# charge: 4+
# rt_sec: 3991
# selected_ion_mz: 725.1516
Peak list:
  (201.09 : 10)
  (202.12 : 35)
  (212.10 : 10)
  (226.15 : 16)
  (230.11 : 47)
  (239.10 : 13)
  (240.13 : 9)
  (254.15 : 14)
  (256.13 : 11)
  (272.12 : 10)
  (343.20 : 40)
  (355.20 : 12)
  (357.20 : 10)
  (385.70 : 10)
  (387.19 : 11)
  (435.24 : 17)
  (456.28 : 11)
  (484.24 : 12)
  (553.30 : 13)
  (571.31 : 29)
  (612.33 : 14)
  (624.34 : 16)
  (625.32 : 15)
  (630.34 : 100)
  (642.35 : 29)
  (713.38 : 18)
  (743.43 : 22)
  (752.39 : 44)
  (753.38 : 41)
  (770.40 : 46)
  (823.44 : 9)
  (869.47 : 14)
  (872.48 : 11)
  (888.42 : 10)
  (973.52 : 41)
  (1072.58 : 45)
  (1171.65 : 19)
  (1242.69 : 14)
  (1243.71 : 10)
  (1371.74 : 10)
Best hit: (+57.02)-TALLDAAGVASLLTTAEAVVTEIPKEEK - 75%
Observed mass: 2896.577 Da
Assignments:
mz,ion
201.09,int. AE
202.12,a2
212.10,b2-18
226.15,int. PK
230.11,b2
272.12,int. AEA
343.20,b3
355.20,int. PKE
387.19,y3-18
456.28,b4
484.24,int. PKEE
553.30,b5-18
571.31,b5
612.33,y5-18
624.34,b6-18
630.34,y5
642.35,b6
713.38,b7
743.43,y6
752.39,b8-18
770.40,b8
869.47,b9
872.48,y7
973.52,y8
1072.58,y9
1171.65,y10
1242.69,y11
1371.74,y12

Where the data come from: The protease used was trypsin. The method of fragmentation was HCD.